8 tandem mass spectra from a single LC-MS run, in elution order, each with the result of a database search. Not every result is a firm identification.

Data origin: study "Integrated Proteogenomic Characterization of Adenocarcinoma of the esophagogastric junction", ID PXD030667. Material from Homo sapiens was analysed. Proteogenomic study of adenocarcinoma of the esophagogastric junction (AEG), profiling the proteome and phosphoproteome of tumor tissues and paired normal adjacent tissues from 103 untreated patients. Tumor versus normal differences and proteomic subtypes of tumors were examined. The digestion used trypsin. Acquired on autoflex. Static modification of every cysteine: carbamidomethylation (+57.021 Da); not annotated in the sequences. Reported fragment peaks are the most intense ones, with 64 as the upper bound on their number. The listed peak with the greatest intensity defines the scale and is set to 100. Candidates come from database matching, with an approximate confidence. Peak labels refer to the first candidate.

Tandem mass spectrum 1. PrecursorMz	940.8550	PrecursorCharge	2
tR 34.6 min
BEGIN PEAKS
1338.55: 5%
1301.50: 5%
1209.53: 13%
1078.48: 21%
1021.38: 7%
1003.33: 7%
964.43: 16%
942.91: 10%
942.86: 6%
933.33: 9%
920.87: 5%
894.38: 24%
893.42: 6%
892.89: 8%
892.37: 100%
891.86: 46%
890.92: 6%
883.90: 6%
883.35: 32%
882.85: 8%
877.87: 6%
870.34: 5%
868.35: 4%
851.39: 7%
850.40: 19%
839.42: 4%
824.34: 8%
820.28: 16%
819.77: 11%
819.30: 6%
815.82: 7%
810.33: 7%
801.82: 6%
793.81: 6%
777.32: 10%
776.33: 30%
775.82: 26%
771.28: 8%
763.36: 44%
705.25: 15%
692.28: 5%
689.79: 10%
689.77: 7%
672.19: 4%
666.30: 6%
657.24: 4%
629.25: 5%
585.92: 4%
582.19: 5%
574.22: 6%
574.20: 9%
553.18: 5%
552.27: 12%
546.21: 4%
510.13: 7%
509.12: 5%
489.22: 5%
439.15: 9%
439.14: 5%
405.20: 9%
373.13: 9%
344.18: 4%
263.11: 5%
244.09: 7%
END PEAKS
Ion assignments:
| m/z | ion |
|---|---|
| 405.20 | y_3 |
| 552.27 | y_4 |
| 666.30 | y_5 |
| 763.36 | y_6 |
| 850.40 | y_7 |
| 964.43 | y_8 |
| 1078.48 | y_9 |
| 1209.53 | y_10 |
| 1338.55 | y_11 |
| 775.82 | y_13^2 |
| 672.19 | b_5 |
| 810.33 | y_14-H3PO4^2 |
| 574.22 | b_5-H3PO4 |
| 705.25 | b_6-H3PO4 |
| 819.30 | b_7-H3PO4 |
| 933.33 | b_8-H3PO4 |
| 891.86 | prec-H3PO4^2 |
| 509.12 | int(S[+79.9663]PDE) |
Hits: {"YS[+79.9663]PDEMNNSPNFEEK": 0.99}
PTMs: phosphorylation on S2; Monoisotopic mass: 1879.6972 Da; Mass error: -0.9 ppm; Source protein: Genetic suppressor element 1 (GSE1, Q14687)

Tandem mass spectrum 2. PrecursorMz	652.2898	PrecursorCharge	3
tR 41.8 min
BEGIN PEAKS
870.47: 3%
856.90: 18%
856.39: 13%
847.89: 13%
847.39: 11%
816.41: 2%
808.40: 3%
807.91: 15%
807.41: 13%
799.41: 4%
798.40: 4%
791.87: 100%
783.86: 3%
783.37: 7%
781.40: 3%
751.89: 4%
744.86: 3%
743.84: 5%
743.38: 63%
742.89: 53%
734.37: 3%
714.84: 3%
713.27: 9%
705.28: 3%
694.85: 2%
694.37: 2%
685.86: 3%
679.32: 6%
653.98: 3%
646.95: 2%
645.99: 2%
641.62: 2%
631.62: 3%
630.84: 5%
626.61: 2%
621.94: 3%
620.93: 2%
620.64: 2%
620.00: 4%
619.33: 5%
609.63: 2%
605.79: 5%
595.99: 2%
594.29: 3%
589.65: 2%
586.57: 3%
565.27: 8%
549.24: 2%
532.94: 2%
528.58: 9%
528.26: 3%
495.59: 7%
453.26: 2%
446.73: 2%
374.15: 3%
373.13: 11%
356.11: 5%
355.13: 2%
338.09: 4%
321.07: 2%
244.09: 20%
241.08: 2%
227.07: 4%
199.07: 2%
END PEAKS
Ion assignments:
| m/z | ion |
|---|---|
| 713.27 | y_5 |
| 549.24 | y_8^2 |
| 605.79 | y_9^2 |
| 679.32 | y_10^2 |
| 714.84 | y_11^2 |
| 791.87 | y_13^2 |
| 528.26 | y_13^3 |
| 856.39 | y_14^2 |
| 244.09 | b_2 |
| 373.13 | b_3 |
| 694.37 | y_12-H3PO4^2 |
| 742.89 | y_13-H3PO4^2 |
| 783.37 | y_13-NH3^2 |
| 807.41 | y_14-H3PO4^2 |
| 847.39 | y_14-H2O^2 |
| 847.89 | y_14-NH3^2 |
| 227.07 | b_2-NH3 |
| 355.13 | b_3-H2O |
| 356.11 | b_3-NH3 |
| 807.91 | y_14-H3PO4^2 isotope |
| 856.90 | y_14^2 isotope |
Hits: {"DQEPGAFIIRDSHS[+79.9663]FR": 0.60, "DQEPGAFIIRDS[+79.9663]HSFR": 0.35}
These differ only in where the modification sits.
Source protein: Tensin-1 (TNS1, Q9HBL0)

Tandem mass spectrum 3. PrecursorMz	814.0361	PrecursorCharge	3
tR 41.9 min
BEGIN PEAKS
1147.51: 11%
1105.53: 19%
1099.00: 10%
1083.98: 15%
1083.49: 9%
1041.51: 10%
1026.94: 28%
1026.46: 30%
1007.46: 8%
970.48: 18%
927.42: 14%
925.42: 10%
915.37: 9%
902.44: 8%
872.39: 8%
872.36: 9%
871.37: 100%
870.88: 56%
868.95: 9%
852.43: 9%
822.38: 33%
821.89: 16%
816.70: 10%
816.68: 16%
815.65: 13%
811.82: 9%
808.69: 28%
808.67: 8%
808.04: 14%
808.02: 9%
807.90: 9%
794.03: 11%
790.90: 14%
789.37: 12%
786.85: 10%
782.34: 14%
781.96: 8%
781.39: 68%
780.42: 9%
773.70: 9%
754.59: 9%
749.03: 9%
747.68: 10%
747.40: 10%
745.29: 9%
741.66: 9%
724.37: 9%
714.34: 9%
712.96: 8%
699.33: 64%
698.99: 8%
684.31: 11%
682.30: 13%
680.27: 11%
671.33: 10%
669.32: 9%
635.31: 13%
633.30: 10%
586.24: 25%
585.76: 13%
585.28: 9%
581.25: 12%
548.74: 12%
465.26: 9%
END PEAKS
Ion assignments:
| m/z | ion |
|---|---|
| 633.30 | y_5 |
| 970.48 | y_8 |
| 581.25 | b_5 |
| 548.74 | b_10^2 |
| 1026.46 | b_19^2 |
| 1147.51 | b_21^2 |
| 669.32 | b_7-H3PO4 |
| 781.39 | prec-H3PO4^3 |
| 808.04 | prec-H2O^3 |
Hits: {"S[+79.9663]LRGSDALSETSSVSHIEDLEK": 0.55, "SLRGS[+79.9663]DALSETSSVSHIEDLEK": 0.25, "SLRGSDALS[+79.9663]ETSSVSHIEDLEK": 0.05}
These differ only in where the modification sits.
Source protein: Pyridoxal-dependent decarboxylase domain-containing protein 1 (PDXDC1, Q6P996)

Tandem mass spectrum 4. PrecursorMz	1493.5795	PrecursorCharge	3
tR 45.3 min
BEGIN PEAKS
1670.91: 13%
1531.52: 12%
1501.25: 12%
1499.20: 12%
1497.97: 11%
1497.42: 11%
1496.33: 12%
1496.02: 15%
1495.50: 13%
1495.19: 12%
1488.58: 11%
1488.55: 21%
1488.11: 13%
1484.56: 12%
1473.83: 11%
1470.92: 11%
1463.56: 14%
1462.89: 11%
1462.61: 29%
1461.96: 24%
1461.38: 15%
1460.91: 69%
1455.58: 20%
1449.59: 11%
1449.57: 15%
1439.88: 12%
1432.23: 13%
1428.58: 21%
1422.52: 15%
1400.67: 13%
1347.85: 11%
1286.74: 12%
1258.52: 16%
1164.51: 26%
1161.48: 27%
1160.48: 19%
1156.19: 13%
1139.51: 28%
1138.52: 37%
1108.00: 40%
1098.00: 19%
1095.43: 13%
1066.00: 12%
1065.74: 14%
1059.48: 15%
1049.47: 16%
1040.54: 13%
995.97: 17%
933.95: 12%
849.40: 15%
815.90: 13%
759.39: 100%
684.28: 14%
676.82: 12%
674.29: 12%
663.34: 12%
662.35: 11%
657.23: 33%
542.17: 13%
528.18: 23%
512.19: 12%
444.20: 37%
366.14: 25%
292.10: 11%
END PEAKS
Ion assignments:
| m/z | ion |
|---|---|
| 662.35 | y_6 |
| 759.39 | y_7 |
| 1455.58 | y_26^2 |
| 444.20 | b_4 |
| 674.29 | b_6 |
| 1095.43 | b_9 |
| 1258.52 | b_10 |
| 1098.00 | y_21-H3PO4^2 |
| 1496.02 | b_26-H2O^2 |
| 1460.91 | prec-H3PO4^3 |
Hits: {"GEKEETEYEYSGS[+79.9663]EEEDDSHGEEGEPSS[+79.9663]IMNVPGESTLR": 0.10, "GEKEETEYEYS[+79.9663]GSEEEDDSHGEEGEPSS[+79.9663]IMNVPGESTLR": 0.10, "GEKEETEYEYSGS[+79.9663]EEEDDSHGEEGEPS[+79.9663]SIMNVPGESTLR": 0.05, "GEKEETEYEYS[+79.9663]GSEEEDDSHGEEGEPS[+79.9663]SIMNVPGESTLR": 0.05}
These differ only in where the modification sits.

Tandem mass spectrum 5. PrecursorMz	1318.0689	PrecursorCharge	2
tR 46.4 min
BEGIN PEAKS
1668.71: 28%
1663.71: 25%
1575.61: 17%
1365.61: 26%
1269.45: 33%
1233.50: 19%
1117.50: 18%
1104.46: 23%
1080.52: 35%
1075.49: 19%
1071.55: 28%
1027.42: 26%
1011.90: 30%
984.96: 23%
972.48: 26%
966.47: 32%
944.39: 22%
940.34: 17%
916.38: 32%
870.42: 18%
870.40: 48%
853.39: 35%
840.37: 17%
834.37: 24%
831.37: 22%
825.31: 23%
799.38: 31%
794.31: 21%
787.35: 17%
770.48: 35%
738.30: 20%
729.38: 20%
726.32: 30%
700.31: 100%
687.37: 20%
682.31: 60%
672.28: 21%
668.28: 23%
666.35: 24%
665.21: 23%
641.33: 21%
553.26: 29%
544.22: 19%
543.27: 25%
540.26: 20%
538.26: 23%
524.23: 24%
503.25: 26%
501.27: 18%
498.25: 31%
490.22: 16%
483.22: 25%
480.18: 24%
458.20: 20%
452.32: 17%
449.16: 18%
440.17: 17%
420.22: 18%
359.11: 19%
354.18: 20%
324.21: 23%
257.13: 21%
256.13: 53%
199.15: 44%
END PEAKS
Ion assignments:
| m/z | ion |
|---|---|
| 853.39 | y_7 |
| 966.47 | y_8 |
| 1080.52 | y_9 |
| 700.31 | b_7 |
| 799.38 | b_8 |
| 870.42 | b_9 |
| 1365.61 | y_12-H3PO4 |
| 834.37 | y_15-H3PO4^2 |
| 553.26 | b_6-H2O |
| 682.31 | b_7-H2O |
Hits: {"DSPASLEVASSQS[+79.9663]SENLEEDAVYK": 0.50, "DSPASLEVASSQSS[+79.9663]ENLEEDAVYK": 0.30, "DSPASLEVASS[+79.9663]QSSENLEEDAVYK": 0.05}
These differ only in where the modification sits.
Source protein: Caspase-4 (CASP4, P49662)

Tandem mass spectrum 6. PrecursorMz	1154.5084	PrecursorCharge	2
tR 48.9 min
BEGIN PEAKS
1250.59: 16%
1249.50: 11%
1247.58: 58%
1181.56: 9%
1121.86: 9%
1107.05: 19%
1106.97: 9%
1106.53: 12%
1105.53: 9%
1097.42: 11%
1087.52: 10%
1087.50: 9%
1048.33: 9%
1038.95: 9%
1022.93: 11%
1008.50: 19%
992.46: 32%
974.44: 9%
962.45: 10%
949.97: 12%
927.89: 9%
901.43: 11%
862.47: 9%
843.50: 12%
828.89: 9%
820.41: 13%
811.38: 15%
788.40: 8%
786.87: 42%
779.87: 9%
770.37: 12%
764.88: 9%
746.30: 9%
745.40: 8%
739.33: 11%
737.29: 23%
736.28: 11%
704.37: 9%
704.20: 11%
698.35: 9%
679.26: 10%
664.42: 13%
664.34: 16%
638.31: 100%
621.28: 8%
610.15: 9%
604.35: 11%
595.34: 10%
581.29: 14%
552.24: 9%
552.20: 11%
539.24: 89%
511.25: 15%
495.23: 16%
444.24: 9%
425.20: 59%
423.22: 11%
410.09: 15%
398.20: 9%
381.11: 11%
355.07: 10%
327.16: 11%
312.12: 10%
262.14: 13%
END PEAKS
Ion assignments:
| m/z | ion |
|---|---|
| 664.34 | y_6 |
| 992.46 | y_9 |
| 1247.58 | y_12 |
| 786.87 | y_15^2 |
| 949.97 | y_18^2 |
| 410.09 | b_3 |
| 736.28 | b_6 |
| 974.44 | y_9-H2O |
| 312.12 | b_3-H3PO4 |
| 425.20 | b_4-H3PO4 |
| 539.24 | b_5-H3PO4 |
| 638.31 | b_6-H3PO4 |
| 1105.53 | prec-H3PO4^2 |
| 327.16 | int(SAPA) |
| 423.22 | int(PIDP) |
Hits: {"[+42.0106]-S[+79.9663]AELNVPIDPSAPACPEPGHK": 0.90}
PTMs: acetylation on the N-terminus and phosphorylation on S1; Monoisotopic mass: 2307.0243 Da; Mass error: -9.5 ppm; Source protein: Protein orai-2 (ORAI2, Q96SN7)

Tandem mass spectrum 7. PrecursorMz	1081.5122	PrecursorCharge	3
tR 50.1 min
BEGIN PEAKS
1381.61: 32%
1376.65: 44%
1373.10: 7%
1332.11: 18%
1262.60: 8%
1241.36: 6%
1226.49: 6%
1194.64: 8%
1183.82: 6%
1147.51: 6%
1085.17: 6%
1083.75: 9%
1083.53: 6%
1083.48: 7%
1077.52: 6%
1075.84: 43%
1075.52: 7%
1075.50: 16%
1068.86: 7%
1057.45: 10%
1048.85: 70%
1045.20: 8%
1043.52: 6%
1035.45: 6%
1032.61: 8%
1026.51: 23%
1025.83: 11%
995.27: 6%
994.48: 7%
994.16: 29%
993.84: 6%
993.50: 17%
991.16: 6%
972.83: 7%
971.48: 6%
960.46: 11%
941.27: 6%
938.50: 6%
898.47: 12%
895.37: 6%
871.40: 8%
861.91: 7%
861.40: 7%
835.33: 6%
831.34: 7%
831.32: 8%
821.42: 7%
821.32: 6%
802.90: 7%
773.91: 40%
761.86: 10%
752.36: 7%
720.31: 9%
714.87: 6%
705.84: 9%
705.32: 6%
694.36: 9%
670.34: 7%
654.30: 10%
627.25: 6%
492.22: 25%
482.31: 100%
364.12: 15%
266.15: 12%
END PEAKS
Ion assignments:
| m/z | ion |
|---|---|
| 482.31 | y_4 |
| 871.40 | y_7 |
| 705.32 | y_12^2 |
| 861.91 | y_15^2 |
| 960.46 | y_26^3 |
| 993.50 | y_27^3 |
| 1025.83 | y_28^3 |
| 364.12 | b_3 |
| 492.22 | b_4 |
| 720.31 | b_6 |
| 835.33 | b_7 |
| 1035.45 | b_9 |
| 266.15 | b_3-H3PO4 |
| 1332.11 | b_25-H3PO4^2 |
| 1048.85 | prec-H3PO4^3 |
| 1075.50 | prec-H2O^3 |
| 1075.84 | prec-NH3^3 |
Hits: {"S[+79.9663]PVKPMDSITSPSIAELHNSVTNCDPPLR": 0.90}
PTMs: phosphorylation on S1; Monoisotopic mass: 3241.5149 Da; Mass error: -0.0 ppm; Source protein: Zinc finger E-box-binding homeobox 2 (ZEB2, O60315)

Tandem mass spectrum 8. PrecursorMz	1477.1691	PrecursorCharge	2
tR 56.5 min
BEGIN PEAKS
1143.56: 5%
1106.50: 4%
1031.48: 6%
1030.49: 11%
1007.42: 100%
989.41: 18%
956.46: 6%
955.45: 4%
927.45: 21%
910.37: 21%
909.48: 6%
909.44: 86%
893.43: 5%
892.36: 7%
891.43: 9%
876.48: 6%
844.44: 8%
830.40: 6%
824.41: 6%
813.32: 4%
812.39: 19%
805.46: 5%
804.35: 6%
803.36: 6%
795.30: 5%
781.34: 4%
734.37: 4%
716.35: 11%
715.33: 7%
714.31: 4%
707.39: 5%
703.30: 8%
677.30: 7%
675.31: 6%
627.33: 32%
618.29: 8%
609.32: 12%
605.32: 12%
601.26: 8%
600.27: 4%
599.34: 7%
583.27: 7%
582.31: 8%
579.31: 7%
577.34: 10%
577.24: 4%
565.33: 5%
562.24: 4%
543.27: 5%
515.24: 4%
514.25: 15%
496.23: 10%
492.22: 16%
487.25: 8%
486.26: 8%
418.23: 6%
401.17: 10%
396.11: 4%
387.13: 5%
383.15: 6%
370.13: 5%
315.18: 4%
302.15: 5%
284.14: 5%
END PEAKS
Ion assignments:
| m/z | ion |
|---|---|
| 418.23 | y_4 |
| 813.32 | y_7 |
| 910.37 | y_8 |
| 1007.42 | y_9 |
| 1106.50 | y_10 |
| 401.17 | b_4 |
| 514.25 | b_5 |
| 627.33 | b_6 |
| 1030.49 | b_10 |
| 1143.56 | b_11 |
| 487.25 | y_5-H3PO4 |
| 618.29 | y_6-H3PO4 |
| 715.33 | y_7-H3PO4 |
| 795.30 | y_7-H2O |
| 812.39 | y_8-H3PO4 |
| 892.36 | y_8-H2O |
| 909.44 | y_9-H3PO4 |
| 989.41 | y_9-H2O |
| 383.15 | b_4-H2O |
| 496.23 | b_5-H2O |
| 609.32 | b_6-H2O |
| 824.41 | b_8-H2O |
| 955.45 | b_9-H2O |
| 486.26 | a_5 |
| 599.34 | a_6 |
| 302.15 | int(MGL) |
Hits: {"EAEALLQSMGLT[+79.9663]PESPIVPPPMS[+79.9663]PSSK": 0.50, "EAEALLQSMGLTPES[+79.9663]PIVPPPMS[+79.9663]PSSK": 0.40}
These differ only in where the modification sits.
Source protein: Isoform 2B of Cytoplasmic dynein 1 intermediate chain 2 (DYNC1I2, Q13409-2)